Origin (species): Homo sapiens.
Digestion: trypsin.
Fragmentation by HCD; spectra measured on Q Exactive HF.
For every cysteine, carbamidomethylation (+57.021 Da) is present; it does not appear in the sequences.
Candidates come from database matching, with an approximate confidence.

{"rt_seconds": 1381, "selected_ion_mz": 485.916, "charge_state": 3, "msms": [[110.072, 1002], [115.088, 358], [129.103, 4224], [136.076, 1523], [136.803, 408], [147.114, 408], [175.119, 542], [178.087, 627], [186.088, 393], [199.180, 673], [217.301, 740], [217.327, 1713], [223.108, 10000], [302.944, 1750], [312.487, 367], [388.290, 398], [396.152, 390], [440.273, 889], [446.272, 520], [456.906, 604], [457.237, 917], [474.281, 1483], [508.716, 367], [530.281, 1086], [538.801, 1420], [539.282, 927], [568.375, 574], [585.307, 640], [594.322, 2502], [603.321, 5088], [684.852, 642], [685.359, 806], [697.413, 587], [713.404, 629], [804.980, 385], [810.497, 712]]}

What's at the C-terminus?
That is lysine (K).

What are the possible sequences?
SYEEHLEKHRK
Confidence: 99%

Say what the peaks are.
147.114 y1
440.273 y3
568.375 y4
697.413 y5
810.497 y6
474.281 y7++
538.801 y8++
603.321 y9++
684.852 y10++
456.906 y10+++
129.103 y1-H2O
530.281 y8-NH3++
594.322 y9-H2O++
223.108 a2
396.152 internal-EEH
110.072 immonium H
136.076 immonium Y
457.237 y10+++ iso1
685.359 y10++ iso1